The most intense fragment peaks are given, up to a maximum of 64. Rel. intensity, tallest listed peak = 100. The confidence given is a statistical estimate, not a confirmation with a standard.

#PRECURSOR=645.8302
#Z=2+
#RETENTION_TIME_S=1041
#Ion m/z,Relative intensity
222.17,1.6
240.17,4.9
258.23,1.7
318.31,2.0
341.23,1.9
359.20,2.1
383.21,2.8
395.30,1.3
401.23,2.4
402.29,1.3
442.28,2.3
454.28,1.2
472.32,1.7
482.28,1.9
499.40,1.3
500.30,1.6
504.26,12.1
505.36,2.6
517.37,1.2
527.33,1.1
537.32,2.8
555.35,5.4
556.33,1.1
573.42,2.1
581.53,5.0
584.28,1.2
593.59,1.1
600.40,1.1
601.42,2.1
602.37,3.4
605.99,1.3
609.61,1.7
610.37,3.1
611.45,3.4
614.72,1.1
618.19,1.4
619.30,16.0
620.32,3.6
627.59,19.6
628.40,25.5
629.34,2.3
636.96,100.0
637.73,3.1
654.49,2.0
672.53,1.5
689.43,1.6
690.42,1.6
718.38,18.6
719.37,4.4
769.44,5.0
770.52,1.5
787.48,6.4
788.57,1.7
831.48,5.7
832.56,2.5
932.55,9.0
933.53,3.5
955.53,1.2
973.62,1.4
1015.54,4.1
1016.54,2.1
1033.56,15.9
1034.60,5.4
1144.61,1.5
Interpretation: EKTTIVDGEGNK
Confidence: almost certain
Not ruled out: none
Mods: none
Chemical formula: C53H91N15O22
Theoretical neutral mass: 1289.6463 Da
Error: -0.4 ppm
Share of listed intensity explained: 69%
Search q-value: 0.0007
Observed mass: 1289.646 Da
Stretches of unproven order: G8-K12
Annotation: 240.17 b2-H2O+; 359.20 b3+; 442.28 b4-H2O+; 504.26 y5+; 505.36 y5+ 13C; 555.35 b5-H2O+; 573.42 b5+; 581.53 y11++; 601.42 y6-H2O+; 602.37 y6-NH3+; 619.30 y6+; 620.32 y6+ 13C; 636.96 p-H2O++; 718.38 y7+; 719.37 y7+ 13C; 769.44 b7-H2O+; 787.48 b7+; 788.57 b7+ 13C; 831.48 y8+; 832.56 y8+ 13C; 932.55 y9+; 933.53 y9+ 13C; 1015.54 y10-H2O+; 1033.56 y10+; 1034.60 y10+ 13C

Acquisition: Cell pellets sonicated, proteins separated by SDS-PAGE with in-gel digestion, or S-Trap plus basic pH reversed-phase fractionation for pairwise pellets; supernatants enriched with StrataClean beads then gel. C18 nanoLC, CID data-dependent MS/MS on LTQ Orbitrap, Velos Pro or Elite. Recorded for this sample: medium: YCFA medium. Proteins were proteolysed with trypsin. Frag. method: CID. Expect fragment mass errors of up to 0.5 m/z.